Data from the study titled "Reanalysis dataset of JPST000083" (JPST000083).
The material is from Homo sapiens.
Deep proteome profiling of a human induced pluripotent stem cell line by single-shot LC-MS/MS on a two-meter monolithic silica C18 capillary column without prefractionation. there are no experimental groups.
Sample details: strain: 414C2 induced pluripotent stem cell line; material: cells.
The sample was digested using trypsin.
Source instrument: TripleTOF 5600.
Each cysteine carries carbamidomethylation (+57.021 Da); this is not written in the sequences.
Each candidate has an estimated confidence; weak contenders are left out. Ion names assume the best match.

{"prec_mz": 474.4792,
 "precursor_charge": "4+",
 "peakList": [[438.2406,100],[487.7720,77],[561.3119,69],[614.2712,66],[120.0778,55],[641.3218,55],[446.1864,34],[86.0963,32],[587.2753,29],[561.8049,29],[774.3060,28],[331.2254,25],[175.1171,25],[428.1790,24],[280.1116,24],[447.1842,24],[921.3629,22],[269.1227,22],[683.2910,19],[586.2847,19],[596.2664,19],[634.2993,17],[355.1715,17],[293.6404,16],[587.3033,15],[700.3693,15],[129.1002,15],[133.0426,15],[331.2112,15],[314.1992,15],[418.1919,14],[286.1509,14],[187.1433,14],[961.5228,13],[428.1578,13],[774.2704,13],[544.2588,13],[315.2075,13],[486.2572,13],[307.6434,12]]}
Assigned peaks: y(8)++ (438.2406), y(9)++ (487.7720), y(10)++ (561.3119), b(5) (614.2712), y(11)++ (641.3218), b(3) (446.1864), immonium L/I (86.0963), b(6) (774.3060), y(2) (331.2254), y(1) (175.1171), b(3)-H2O (428.1790), b(7) (921.3629), b(2)-NH3 (269.1227), b(5)-H2O (596.2664), y(6)-NH3 (700.3693), immonium C(cam) (133.0426), y(2)-NH3 (314.1992), a(3) (418.1919), b(2) (286.1509), b(5)++ (307.6434)
Proposed peptide: ERCPACFVGTITGDRR
Reliability: 99%
Precursor error: -3.2 ppm; Matched intensity: 64%; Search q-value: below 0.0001; Protein's organism: Homo sapiens; Order taken from the database: E1-R2, P4-A5, G9-D14